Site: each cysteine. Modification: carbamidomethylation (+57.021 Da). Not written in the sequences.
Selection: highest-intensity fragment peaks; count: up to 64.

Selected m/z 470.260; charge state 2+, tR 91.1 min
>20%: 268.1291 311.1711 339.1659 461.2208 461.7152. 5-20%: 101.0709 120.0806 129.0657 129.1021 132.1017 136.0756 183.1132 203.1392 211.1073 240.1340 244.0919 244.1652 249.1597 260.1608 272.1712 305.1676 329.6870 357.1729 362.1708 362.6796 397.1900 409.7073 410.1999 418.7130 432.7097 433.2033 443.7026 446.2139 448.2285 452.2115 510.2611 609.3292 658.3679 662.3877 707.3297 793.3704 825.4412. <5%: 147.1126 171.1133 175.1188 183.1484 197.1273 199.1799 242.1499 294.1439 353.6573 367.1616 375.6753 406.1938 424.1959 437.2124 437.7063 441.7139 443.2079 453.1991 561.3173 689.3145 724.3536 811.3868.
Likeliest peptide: [-17.0265]-QVAPLSWR
P(correct): 0.90
Could also be: none found
Molecular formula: C44H66N12O11 | Theoretical neutral mass: 938.4974 Da | Explained intensity: 9% | Cleavages seen: 5 of 7 | Order not shown by the fragments: Q1-V2, S6-W7
Fragment ions: 101.07 [immonium Q], 175.12 [y1], 183.11 [a2], 211.11 [b2], 329.69 [y5^2+], 362.17 [b4-NH3], 448.23 [y3], 561.32 [y4], 658.37 [y5]

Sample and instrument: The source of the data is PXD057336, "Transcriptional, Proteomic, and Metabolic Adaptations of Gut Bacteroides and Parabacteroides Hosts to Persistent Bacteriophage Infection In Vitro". The digest was prepared with trypsin. Instrument = Orbitrap Exploris 480; fragmentation = HCD.